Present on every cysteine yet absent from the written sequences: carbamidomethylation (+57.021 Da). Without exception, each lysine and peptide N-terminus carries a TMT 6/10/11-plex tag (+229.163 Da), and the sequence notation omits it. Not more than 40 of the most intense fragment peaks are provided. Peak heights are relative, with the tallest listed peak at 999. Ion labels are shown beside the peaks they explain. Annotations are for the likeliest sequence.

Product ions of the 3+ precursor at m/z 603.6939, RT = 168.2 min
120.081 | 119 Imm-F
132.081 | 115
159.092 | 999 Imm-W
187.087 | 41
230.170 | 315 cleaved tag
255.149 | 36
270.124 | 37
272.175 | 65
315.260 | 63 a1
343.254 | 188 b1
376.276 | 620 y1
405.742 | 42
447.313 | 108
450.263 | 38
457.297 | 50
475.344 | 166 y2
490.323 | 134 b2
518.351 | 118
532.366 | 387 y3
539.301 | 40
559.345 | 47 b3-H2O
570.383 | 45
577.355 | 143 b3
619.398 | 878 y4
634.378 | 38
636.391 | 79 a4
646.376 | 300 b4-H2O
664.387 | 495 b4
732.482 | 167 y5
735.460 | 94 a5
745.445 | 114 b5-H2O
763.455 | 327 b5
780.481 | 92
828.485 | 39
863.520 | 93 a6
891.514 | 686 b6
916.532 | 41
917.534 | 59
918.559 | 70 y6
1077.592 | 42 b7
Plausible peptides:
1) IFSSVQWLSGVK	high
Modifications: only the fixed ones | Chemical formula: C80[13C]8H139N17[15N]2O21 | Theoretical neutral mass: 1808.0602 Da | Error: -0.2 ppm | Matched intensity: 87% | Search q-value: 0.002 | Source protein: (E3-independent) E2 ubiquitin-conjugating enzyme (UBE2O, Q9C0C9)

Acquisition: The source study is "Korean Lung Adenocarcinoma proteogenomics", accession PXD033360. The biological source of the sample is Homo sapiens. Recorded for this sample: material: lung tissue; clinical group: never-smoker lung adenocarcinoma without EGFR or ALK alteration; extract: tryptic peptides, high-pH reversed-phase fraction, global proteome; fraction: 10. Digestion was done with trypsin. The mass spectrometer used was Q Exactive, with HCD as the fragmentation method.